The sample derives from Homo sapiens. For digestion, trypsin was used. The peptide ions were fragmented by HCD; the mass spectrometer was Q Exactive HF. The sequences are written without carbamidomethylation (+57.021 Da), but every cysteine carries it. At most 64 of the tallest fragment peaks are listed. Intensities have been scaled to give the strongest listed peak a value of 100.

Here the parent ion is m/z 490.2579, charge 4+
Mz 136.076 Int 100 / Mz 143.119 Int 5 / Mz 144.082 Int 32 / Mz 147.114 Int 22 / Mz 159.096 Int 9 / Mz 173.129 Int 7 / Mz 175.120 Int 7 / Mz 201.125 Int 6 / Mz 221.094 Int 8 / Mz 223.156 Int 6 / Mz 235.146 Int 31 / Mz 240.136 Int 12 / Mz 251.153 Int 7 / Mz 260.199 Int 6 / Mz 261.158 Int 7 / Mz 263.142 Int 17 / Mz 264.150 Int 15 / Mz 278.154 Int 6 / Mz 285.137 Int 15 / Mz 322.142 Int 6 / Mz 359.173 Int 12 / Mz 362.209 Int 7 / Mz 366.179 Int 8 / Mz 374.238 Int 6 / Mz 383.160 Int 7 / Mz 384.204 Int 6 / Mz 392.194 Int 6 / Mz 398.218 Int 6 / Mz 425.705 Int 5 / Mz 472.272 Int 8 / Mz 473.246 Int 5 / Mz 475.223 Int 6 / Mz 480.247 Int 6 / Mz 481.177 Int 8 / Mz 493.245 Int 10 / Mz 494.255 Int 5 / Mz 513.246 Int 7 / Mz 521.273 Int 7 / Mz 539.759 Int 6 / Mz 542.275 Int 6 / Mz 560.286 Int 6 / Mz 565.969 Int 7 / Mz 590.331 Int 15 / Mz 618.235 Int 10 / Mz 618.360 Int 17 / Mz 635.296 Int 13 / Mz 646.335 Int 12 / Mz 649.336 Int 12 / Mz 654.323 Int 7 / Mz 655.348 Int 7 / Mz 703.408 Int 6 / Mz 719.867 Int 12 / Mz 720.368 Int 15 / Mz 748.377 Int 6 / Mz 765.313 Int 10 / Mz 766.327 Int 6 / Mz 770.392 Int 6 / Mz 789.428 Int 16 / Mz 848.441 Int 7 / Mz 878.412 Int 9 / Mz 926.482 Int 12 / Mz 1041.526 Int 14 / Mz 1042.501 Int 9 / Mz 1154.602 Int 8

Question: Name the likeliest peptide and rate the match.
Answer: VYGTVFHIN(deam)HGNPFNLK - confident, 98%

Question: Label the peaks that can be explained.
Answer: immonium Y at 136.076, y(1)+ at 147.114, internal TV-CO at 173.129, internal TV at 201.125, internal YG at 221.094, internal HI-CO at 223.156, a(2)+ at 235.146, internal HI at 251.153, y(2)+ at 260.199, y(4)++ at 261.158, b(2)+ at 263.142, internal FH at 285.137, internal YGT at 322.142, internal NPF at 359.173, internal HIN(deam) at 366.179, y(3)+ at 374.238, internal VFH at 384.204, internal FHI at 398.218, y(12)+++ at 480.247, internal FHIN(deam) at 513.246, y(9)++ at 521.273, y(15)+++ at 565.969, y(5)+ at 618.360, y(11)++ at 646.335, b(6)-H2O+ at 649.336, y(12)++ at 719.867, y(12)++ 13C at 720.368, y(7)+ at 789.428, y(15)++ at 848.441, y(8)+ at 926.482, y(9)+ at 1041.526, y(10)+ at 1154.602

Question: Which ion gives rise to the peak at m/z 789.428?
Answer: Ion: y(7)+. m/z: 789.428. Corresponds to the last 7 residues (GNPFNLK), charge 1+.